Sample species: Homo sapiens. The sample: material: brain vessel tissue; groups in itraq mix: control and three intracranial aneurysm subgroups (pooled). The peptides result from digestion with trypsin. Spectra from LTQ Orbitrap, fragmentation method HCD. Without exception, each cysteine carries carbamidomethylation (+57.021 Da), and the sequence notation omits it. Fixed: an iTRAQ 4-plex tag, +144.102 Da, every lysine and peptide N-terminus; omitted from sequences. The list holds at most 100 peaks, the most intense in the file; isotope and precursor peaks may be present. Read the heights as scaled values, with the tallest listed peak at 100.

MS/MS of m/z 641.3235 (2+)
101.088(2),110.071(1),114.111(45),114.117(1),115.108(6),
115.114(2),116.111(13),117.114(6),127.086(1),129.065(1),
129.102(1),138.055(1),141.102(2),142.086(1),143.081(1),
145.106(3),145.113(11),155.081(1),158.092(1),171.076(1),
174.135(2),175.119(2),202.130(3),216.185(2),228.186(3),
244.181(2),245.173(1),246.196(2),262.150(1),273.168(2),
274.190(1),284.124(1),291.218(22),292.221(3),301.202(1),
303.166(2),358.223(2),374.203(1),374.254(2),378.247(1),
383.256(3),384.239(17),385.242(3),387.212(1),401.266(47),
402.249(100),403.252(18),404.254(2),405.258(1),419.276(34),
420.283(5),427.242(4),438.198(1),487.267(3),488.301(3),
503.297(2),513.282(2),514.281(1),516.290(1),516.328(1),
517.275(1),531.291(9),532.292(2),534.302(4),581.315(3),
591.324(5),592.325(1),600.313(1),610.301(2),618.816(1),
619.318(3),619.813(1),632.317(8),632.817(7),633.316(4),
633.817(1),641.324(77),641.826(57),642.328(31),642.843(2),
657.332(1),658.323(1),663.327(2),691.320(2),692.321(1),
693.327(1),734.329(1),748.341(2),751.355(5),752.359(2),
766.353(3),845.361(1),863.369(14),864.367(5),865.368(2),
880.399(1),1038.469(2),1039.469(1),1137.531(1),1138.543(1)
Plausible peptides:
1. QNSEMEQK: 0.95
Modifications: only the fixed ones
Elemental formula: C46[13C]6H88N14[15N]2O19S
Explained intensity: 78%
Taxon: Homo sapiens
Observed mass: 1280.632 Da
Peaks accounted for:
y1 +K: 291.218
y2 +Q: 419.276
b1 +Q: 273.168
b2 +N: 387.212
b5 +SEM: 734.329
b6 +E: 863.369
y1-NH3: 274.190
y2-H2O: 401.266
y2-NH3: 402.249
y3-NH3: 531.291
b6-H2O: 845.361
a1: 245.173
parent-H2O 2+: 632.317
parent 2+: 641.324
reporter: 114.111
reporter: 114.117
reporter: 115.108
reporter: 115.114
reporter: 116.111
reporter: 117.114
y1 isotope: 292.221
y2-NH3 isotope: 403.252
y2-NH3 2nd isotope: 404.254
y2-NH3 3rd isotope: 405.258
y2 isotope: 420.283
y3-NH3 isotope: 532.292
parent-H2O 2+ isotope: 632.817
parent-H2O 2+ 2nd isotope: 633.316
parent-H2O 2+ 3rd isotope: 633.817
parent 2+ isotope: 641.826
parent 2+ 2nd isotope: 642.328
b6 isotope: 864.367
b6 2nd isotope: 865.368